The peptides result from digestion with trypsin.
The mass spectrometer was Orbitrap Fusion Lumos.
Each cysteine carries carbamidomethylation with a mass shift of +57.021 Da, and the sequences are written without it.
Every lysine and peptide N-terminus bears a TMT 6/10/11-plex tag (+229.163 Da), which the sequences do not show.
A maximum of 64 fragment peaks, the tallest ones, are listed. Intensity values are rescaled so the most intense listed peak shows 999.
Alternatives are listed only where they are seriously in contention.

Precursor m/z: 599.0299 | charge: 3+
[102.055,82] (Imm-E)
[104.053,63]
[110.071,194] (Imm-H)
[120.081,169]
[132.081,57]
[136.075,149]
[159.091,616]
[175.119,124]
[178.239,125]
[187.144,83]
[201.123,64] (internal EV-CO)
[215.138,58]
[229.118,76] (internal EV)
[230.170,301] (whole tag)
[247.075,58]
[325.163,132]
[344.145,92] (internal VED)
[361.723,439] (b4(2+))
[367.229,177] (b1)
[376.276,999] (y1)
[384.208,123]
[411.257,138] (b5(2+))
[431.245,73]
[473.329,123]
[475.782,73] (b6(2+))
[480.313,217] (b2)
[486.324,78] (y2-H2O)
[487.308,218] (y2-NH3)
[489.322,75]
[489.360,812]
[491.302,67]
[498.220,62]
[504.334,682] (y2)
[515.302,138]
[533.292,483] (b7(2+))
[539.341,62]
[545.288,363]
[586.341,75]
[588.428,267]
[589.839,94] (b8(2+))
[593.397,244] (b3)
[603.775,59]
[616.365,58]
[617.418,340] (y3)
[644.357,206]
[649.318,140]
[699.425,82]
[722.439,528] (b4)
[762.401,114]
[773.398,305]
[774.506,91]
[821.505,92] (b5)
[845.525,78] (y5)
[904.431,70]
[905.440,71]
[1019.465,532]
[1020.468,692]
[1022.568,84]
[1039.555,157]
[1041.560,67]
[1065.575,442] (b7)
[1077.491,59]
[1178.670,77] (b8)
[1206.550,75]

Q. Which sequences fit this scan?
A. HLLEVEDLLQK (99%)